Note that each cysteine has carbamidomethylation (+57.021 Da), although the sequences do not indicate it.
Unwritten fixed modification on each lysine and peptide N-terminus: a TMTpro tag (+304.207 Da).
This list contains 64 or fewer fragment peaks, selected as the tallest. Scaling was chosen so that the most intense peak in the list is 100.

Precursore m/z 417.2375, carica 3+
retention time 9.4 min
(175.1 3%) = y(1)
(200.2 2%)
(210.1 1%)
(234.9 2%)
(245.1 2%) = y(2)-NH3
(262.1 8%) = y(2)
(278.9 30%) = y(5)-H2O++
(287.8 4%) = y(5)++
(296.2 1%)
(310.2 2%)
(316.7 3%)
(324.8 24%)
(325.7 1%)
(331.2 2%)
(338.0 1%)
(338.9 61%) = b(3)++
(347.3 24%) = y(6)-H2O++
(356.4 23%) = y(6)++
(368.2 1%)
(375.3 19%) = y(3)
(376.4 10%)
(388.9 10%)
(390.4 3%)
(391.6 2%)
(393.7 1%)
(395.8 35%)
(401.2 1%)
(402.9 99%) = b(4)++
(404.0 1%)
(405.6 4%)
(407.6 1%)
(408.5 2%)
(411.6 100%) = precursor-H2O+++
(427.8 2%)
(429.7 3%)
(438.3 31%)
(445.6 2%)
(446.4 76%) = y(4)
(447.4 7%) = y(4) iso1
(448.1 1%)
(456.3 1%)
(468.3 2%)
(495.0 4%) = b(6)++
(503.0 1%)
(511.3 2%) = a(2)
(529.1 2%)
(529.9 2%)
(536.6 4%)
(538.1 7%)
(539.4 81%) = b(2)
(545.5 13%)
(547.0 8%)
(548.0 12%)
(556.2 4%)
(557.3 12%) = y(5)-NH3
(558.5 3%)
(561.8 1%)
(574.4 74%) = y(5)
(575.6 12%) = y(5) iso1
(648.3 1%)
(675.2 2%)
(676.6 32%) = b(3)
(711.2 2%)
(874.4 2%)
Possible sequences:
  AYHQALSR (firm)
Molecular formula: C49[13C]7H89N15[15N]2O15; Matched intensity: 76%

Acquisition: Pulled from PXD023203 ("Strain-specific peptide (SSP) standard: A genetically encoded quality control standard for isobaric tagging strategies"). Sample: Mus musculus. Recorded for this sample: material: liver; mixed channels: liver from 8 mouse strains (129S1/SvImJ, A/J, C57BL/6J, CAST/EiJ, NOD/ShiLtJ, NZO/HlLtJ, PWK/PhJ, WSB/EiJ). enzyme=trypsin. MS/MS on Orbitrap Eclipse, fragmentation by CID. Fragment tolerance: 0.5 m/z.